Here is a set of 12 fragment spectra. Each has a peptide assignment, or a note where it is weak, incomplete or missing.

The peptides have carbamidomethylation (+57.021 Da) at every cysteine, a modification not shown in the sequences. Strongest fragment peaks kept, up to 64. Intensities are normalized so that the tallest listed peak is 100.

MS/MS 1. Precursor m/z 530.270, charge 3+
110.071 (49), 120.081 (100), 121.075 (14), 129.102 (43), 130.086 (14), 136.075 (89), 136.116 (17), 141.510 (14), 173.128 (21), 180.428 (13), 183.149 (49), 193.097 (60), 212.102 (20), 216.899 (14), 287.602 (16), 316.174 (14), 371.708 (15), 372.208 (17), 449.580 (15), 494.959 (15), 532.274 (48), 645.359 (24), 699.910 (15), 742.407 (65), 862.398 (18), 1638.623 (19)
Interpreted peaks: y_4 532.274 | y_5 +I 645.359 | y_6 +P 742.407 | y_6(2+) 371.708 | a_2 193.097 | immonium Y 136.075
Proposed peptides:
* GYPNNSLTPIIEDR (confidence 0.60)

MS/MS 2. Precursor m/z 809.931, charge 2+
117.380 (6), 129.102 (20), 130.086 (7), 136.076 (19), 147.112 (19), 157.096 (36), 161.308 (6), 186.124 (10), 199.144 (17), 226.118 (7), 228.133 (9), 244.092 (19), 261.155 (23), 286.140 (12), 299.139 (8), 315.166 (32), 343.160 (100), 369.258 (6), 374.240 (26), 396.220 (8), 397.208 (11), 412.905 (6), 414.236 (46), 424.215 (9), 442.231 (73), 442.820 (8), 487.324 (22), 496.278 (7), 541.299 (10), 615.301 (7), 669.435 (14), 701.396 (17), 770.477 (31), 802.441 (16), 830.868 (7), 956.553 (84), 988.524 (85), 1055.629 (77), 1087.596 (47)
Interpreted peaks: y_1 +K 147.112 | b_2 +IN 228.133 | b_3 +D 343.160 | y_1-18 129.102 | y_1-17 130.086 | y_7-18(2+) 414.236 | a_3 315.166
Proposed peptides:
* INDFNGILTVNDRK (confidence 0.90)
PTMs: none; From protein: AsmA protein (SAMN05444388_104405, A0A1M5N355); Residues: 837-850

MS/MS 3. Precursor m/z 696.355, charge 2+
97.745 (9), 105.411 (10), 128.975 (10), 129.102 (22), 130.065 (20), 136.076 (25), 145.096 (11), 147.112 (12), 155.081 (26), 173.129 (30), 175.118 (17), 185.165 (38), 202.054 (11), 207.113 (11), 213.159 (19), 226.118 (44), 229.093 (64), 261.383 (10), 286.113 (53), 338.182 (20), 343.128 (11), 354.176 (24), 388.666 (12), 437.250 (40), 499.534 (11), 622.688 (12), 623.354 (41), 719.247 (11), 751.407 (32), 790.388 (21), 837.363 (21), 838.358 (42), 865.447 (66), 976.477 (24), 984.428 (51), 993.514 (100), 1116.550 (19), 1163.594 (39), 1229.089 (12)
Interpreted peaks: y_1 +R 175.118 | y_2 +Y 338.182 | y_3 +V 437.250 | y_5 +SV 623.354 | y_6 +Q 751.407 | y_7 +N 865.447 | y_8 +Q 993.514 | b_2 +NN 229.093 | b_3 +G 286.113 | y_8-17 976.477 | immonium Y 136.076
Proposed peptides:
* NNGLQNQSVVYR (confidence 0.99)
PTMs: none

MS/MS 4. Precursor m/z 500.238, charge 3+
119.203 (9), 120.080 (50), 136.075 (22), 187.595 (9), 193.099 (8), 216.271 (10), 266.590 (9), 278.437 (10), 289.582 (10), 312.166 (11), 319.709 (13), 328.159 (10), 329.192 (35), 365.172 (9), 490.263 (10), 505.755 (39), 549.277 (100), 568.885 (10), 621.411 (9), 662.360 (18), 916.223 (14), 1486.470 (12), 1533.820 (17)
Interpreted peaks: y_3 +PGR 329.192 | y_5 +GY 549.277 | y_6 +L 662.360 | y_3-17 312.166 | immonium F 120.080 | immonium Y 136.075
Proposed peptides:
* ENDFAM[Oxidation]ILGYPGR (confidence 0.90)
PTMs: oxidation on M6

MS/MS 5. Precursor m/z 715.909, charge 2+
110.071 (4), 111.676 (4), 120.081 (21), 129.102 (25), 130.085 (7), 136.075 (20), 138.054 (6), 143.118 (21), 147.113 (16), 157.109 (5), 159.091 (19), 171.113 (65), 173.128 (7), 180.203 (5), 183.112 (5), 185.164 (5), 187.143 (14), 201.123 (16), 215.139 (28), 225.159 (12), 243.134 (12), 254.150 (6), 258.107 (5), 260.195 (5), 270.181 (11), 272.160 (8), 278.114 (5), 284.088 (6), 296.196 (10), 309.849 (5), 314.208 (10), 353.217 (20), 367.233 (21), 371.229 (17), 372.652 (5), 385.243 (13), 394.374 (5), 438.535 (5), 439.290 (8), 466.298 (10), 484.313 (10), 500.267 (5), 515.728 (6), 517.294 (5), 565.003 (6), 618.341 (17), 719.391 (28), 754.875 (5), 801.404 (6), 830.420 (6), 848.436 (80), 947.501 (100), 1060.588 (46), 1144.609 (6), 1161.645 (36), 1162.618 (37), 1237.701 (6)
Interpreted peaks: y_1 +K 147.113 | y_2 +L 260.195 | y_4 +QE 517.294 | y_5 +T 618.341 | y_6 +T 719.391 | y_7 +E 848.436 | y_8 +V 947.501 | y_9 +L 1060.588 | y_10 +T 1161.645 | b_2 +VA 171.113 | b_3 +V 270.181 | b_4 +T 371.229 | b_5 +L 484.313 | y_1-18 129.102 | y_1-17 130.085 | y_4-17 500.267 | y_7-18 830.420 | y_10-17 1144.609 | b_4-18 353.217 | b_5-18 466.298 | a_2 143.118 | int. VT-28 173.128 | int. VT-18 183.112 | int. TL-28 187.143 | int. VT 201.123 | int. TL 215.139 | int. EL 243.134 | int. AVT-18 254.150 | int. QE 258.107 | int. AVT 272.160 | int. VTL-18 296.196 | int. VTL 314.208 | int. AVTL 385.243
Proposed peptides:
* VAVTLVETTQELK (confidence 0.99)
PTMs: none; From protein: TonB-linked outer membrane protein, SusC/RagA family (SAMN05444388_12128, A0A1M5VZ16); Residues: 91-103

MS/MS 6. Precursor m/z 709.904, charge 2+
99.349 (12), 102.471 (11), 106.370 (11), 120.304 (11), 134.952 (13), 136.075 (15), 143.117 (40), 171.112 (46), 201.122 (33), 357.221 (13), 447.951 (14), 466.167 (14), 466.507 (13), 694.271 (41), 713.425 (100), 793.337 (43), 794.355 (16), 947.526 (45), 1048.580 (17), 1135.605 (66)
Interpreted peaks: y_6 713.425 | y_6(2+) 357.221 | y_8 +SF 947.526 | y_9 +T 1048.580 | y_10 +S 1135.605 | b_2 +AV 171.112 | a_2 143.117 | int. IS 201.122
Proposed peptides:
* AVISTSFPLTNIR (confidence 0.90)
PTMs: none

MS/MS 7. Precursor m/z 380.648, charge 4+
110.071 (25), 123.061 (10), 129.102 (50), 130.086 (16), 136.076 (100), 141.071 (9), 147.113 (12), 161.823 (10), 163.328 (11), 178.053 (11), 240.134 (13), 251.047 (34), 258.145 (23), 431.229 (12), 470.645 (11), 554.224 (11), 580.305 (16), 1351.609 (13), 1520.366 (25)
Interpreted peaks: y_1 +K 147.113 | y_5 580.305 | y_9(2+) 554.224 | b_7(2+) 470.645 | y_1-18 129.102 | y_1-17 130.086 | y_2-17 258.145 | immonium H 110.071 | immonium Y 136.076
Proposed peptides:
* DCHDCDHAAYQK (confidence 0.90)
PTMs: only the fixed ones; From protein: Tetratricopeptide repeat protein (SAMN05444388_109159, A0A1M5S7X6); Residues: 609-620

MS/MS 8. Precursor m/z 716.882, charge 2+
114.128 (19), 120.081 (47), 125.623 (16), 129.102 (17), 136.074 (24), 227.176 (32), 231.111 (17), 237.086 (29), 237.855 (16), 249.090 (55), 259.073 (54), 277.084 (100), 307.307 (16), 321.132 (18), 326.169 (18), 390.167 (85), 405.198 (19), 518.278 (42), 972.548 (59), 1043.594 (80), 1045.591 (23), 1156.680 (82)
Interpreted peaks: y_3 +EEK 405.198 | y_4 +L 518.278 | y_8 972.548 | y_9 +A 1043.594 | y_10 +L 1156.680 | b_2 +M[Oxidation]E 277.084 | b_3 +L 390.167 | y_1-18 129.102 | b_2-18 259.073 | b_3-64 326.169 | a_2 249.090 | int. IL 227.176
Proposed peptides:
* M[Oxidation]ELADILLLEEK (confidence 0.90)
PTMs: oxidation on M1

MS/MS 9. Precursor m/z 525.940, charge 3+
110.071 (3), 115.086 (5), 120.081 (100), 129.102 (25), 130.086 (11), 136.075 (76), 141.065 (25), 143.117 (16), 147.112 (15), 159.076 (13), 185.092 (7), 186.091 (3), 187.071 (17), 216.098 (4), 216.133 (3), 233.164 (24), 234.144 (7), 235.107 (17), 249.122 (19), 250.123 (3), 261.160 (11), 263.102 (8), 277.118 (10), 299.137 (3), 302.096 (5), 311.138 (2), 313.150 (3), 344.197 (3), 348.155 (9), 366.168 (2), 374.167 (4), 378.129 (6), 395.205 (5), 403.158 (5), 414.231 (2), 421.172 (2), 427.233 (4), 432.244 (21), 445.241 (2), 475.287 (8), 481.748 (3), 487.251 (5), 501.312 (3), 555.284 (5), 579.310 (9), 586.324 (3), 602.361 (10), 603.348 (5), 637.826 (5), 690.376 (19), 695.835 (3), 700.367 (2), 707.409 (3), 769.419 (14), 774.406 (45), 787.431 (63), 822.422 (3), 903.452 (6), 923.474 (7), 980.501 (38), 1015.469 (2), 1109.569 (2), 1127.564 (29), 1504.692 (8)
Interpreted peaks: y_1 +K 147.112 | y_5 475.287 | y_6 +Q 603.348 | y_7 +S 690.376 | y_8 +P 787.431 | b_2 +FI 261.160 | y_1-18 129.102 | y_1-17 130.086 | y_6-17 586.324 | y_8-18 769.419 | b_3-18 344.197 | b_4-18 445.241 | a_2 233.164 | int. PS 185.092 | int. SQ 216.098 | int. PSQ 313.150 | int. YPS 348.155 | int. TTY 366.168 | immonium F 120.081 | immonium Y 136.075
Proposed peptides:
* FITTYYPSQSGALK (confidence 0.90)
PTMs: none; From protein: Uncharacterized protein (SAMN05444388_101867, A0A1M5HHU3); Residues: 126-139

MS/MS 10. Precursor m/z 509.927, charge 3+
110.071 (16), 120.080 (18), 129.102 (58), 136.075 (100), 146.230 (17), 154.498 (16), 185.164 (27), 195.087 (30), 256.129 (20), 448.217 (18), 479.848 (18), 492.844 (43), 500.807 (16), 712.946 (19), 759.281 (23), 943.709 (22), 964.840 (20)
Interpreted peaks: b_2(2+) +KK 129.102 | immonium Y 136.075
Proposed peptides:
* KKEIQNYMAAM[Oxidation]GK (confidence 0.30)
* KKEIQNYM[Oxidation]AAMGK (confidence 0.25)

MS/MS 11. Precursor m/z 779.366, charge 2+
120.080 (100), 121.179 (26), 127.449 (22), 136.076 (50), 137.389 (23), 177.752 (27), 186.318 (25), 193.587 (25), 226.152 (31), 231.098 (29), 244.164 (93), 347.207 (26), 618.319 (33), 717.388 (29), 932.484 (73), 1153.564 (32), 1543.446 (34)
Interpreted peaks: y_2 +PK 244.164 | y_5 +M[Oxidation]QV 618.319 | y_6 +V 717.388 | y_8 +TN 932.484 | a_2 231.098 | immonium F 120.080 | immonium Y 136.076
Proposed peptides:
* EEFGYTNVM[Oxidation]QVPK (confidence 0.90)
PTMs: oxidation on M9; From protein: Large ribosomal subunit protein uL5 (rplE, A5FMY8); Residues: 21-33

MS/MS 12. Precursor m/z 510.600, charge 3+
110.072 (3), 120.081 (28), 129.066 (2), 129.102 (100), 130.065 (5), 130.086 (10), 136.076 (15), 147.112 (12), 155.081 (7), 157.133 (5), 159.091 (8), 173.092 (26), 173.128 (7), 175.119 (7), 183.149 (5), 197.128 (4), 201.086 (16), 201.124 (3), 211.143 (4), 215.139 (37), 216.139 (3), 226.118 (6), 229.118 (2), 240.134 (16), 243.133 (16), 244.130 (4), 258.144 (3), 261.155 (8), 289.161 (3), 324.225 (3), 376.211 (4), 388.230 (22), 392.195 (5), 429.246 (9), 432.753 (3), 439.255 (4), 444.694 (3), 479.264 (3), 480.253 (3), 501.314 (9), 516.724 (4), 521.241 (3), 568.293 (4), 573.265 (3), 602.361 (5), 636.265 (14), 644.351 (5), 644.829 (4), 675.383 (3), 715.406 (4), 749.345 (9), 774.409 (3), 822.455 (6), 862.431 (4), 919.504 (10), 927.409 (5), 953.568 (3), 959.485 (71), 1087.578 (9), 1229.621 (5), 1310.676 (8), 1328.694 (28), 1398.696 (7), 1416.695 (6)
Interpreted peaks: y_1 +K 147.112 | y_2 +N 261.155 | y_3 +M 392.195 | y_4 +E 521.241 | y_5 +D 636.265 | y_6 +I 749.345 | y_7 +I 862.431 | y_8 +P 959.485 | y_9 +K 1087.578 | y_12 +EAE 1416.695 | b_2 +LE 243.133 | y_1-18 129.102 | y_1-17 130.086 | y_2-17 244.130 | y_12-18 1398.696 | b_8-17(2+) 439.255 | a_2 215.139 | int. PII 324.225 | int. PIIDE 568.293
Proposed peptides:
* LEAEKPIIDEMNK (confidence 0.99)
PTMs: none

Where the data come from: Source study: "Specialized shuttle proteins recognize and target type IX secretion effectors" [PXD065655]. This one is from Flavobacterium johnsoniae. The peptides come from proteins digested with trypsin. These spectra were measured on Q Exactive Plus. Fragment peaks have been charge-reduced to 1+ wherever their charge could be determined.